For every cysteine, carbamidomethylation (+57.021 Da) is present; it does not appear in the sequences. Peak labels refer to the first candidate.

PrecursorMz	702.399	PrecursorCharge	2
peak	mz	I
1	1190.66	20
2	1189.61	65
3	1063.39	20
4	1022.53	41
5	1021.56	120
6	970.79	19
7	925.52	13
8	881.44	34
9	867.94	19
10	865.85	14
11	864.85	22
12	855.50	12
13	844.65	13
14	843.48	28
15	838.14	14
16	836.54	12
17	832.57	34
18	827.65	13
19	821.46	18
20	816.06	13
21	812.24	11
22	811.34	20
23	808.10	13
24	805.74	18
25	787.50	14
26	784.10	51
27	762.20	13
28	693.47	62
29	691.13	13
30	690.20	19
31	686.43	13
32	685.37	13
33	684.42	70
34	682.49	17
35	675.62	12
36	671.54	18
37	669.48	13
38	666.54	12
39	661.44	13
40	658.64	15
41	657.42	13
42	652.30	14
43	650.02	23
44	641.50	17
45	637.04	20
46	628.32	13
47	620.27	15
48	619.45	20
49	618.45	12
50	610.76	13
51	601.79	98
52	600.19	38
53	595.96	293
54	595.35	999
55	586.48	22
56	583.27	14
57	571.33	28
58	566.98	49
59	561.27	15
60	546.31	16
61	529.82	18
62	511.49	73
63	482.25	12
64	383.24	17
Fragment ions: 595.35 y5, 1021.56 y9, 511.49 y9(2+), 1189.61 y11 +PA, 586.48 y11-H2O(2+), 693.47 precursor-H2O(2+), 1022.53 y9 iso1, 1190.66 y11 iso1
Match: TLPAPLDTINVHL
Certainty: 0.99
Mods: none
Chemical formula: C64H106N16O19
Calculated mass: 1402.7820 Da
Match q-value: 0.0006
Protein's organism: Homo sapiens
Neutral mass: 1402.783 Da

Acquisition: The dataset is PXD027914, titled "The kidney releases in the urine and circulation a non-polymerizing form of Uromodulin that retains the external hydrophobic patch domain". Origin (species): Homo sapiens. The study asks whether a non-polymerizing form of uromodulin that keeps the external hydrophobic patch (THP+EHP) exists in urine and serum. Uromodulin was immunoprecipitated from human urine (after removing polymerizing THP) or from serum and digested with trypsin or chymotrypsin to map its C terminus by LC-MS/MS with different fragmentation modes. Sample conditions: method: Orbitrap Fusion Lumos, chymotrypsin digest, CID. The protein sample was treated with chymotrypsin for digestion. Fragmentation: CID. Fragment masses are of low resolution, good to about 0.5 m/z.